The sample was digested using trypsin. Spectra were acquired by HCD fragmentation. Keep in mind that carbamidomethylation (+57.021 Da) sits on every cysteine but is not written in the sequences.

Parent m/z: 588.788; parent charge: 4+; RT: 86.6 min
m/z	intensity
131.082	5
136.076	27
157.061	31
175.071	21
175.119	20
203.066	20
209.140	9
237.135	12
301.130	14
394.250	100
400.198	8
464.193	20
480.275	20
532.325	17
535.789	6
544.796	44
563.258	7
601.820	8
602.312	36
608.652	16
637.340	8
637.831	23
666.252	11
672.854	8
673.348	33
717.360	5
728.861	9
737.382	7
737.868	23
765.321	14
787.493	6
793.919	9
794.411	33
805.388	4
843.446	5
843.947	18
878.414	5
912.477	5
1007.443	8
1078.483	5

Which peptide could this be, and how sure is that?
{"SDYYHVLEAAN[Deamidated]EGDVRPFIR": 0.99}

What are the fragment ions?
Imm-Y (136.076), a2 (175.071), y1 (175.119), b2 (203.066), HV-CO internal (209.140), HV internal (237.135), YH internal (301.130), y6²⁺ (394.250), YHV internal (400.198), YYH internal (464.193), y8²⁺ (480.275), y4 (532.325), y9-H2O²⁺ (535.789), y9²⁺ (544.796), YYHV internal (563.258), y10²⁺ (602.312), y16³⁺ (608.652), y11²⁺ (637.831), b5 (666.252), y12²⁺ (673.348), y18³⁺ (717.360), y13-H2O²⁺ (728.861), y13²⁺ (737.868), b6 (765.321), y6 (787.493), y14²⁺ (794.411), y15²⁺ (843.947), y16²⁺ (912.477), b8 (1007.443), b9 (1078.483)

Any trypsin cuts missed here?
No missed cleavages.

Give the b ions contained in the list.
b2, b5, b6, b8 and b9.